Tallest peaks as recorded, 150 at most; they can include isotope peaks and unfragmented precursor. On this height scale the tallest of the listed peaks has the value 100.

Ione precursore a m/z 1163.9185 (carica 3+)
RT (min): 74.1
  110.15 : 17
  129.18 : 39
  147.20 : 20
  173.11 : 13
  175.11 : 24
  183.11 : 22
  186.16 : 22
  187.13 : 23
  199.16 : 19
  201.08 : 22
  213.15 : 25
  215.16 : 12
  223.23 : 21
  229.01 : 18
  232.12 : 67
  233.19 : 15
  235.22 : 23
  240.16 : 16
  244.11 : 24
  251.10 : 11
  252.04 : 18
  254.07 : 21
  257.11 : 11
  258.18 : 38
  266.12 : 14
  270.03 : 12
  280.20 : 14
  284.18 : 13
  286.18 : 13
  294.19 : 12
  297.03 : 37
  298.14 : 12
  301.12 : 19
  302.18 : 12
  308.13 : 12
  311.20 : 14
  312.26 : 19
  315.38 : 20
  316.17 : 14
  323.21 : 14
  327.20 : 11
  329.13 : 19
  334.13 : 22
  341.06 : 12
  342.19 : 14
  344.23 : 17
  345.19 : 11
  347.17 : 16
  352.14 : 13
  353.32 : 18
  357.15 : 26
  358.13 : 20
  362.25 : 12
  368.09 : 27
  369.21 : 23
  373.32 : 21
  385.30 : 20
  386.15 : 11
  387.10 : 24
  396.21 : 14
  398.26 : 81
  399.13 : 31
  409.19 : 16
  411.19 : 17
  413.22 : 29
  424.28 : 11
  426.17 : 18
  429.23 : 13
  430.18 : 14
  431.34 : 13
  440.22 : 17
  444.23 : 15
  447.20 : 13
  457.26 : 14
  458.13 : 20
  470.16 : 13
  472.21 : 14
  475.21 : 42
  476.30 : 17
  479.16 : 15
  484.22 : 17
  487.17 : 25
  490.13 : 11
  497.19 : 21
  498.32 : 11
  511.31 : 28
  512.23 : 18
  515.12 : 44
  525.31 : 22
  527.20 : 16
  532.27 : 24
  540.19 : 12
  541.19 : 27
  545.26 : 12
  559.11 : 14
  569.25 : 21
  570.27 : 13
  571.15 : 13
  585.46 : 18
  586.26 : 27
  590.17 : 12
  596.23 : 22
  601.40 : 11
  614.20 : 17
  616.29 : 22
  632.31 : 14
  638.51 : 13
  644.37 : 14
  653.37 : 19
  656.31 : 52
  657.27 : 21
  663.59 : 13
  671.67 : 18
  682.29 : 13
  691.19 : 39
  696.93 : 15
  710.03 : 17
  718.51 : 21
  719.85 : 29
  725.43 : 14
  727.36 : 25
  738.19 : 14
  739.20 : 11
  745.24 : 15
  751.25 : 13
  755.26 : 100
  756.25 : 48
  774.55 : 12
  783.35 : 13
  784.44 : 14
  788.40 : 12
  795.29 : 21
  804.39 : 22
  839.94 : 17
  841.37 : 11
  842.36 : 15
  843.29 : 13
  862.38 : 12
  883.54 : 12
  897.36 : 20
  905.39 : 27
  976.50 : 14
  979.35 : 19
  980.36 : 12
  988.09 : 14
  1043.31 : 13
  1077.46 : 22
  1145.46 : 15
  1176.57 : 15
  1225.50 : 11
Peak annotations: 129.18 -> b2, 175.11 -> y1, 232.12 -> y2, 258.18 -> b3, 347.17 -> y3, 387.10 -> b4, 444.23 -> b5, 475.21 -> y4, 476.30 -> y4 13C, 515.12 -> b6, 590.17 -> y5, 614.20 -> b7, 691.19 -> y6, 804.39 -> y7, 905.39 -> y8, 976.50 -> y9, 1077.46 -> y10, 1176.57 -> y11
Putative IDs:
* GAEEGAVTSTTPFGVELQQPADKVTATITDKDGR 0.99
Elemental formula: C148H241N41O56 | Calculated monoisotopic mass: 3488.7271 Da | Matched intensity: 17% | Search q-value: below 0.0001 | Neutral mass: 3488.734 Da

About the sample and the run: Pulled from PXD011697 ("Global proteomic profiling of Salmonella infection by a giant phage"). Organism: Salmonella phage SPN3US. Experimental condition: material: cells; medium: M9CA medium with glucose. Digest: trypsin. Acquired on Orbitrap Fusion Lumos. Expect fragment mass errors of up to 0.5 m/z.